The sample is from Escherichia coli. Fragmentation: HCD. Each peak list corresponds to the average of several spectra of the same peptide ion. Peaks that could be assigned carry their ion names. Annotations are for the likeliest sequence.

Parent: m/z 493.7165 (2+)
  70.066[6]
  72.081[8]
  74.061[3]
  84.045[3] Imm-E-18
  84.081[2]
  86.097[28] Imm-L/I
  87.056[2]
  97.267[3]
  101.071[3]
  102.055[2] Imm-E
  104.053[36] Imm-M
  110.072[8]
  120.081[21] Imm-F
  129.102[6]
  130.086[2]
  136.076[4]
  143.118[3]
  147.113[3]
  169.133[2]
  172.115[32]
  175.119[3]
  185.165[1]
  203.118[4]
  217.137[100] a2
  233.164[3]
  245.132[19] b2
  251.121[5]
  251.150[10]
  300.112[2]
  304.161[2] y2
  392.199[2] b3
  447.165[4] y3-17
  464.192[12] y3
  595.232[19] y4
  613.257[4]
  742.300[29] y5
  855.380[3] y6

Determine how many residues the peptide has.
Peptide length = 7 residues.

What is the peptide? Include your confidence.
#1 MLFMC[+57.0215]RE, probability 99%

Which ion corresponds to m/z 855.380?
The peak at m/z 855.380 is the ion y6, which here means the last 6 residues (LFMCRE), charge 1+.

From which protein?
Uncharacterized protein YcgJ (ycgJ, P76001), residues 116 to 122.

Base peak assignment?
Ion a2 is the peak at m/z 217.137: the first 2 residues (ML), charge 1+, minus CO.

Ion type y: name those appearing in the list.
y2, y3, y4, y5 and y6.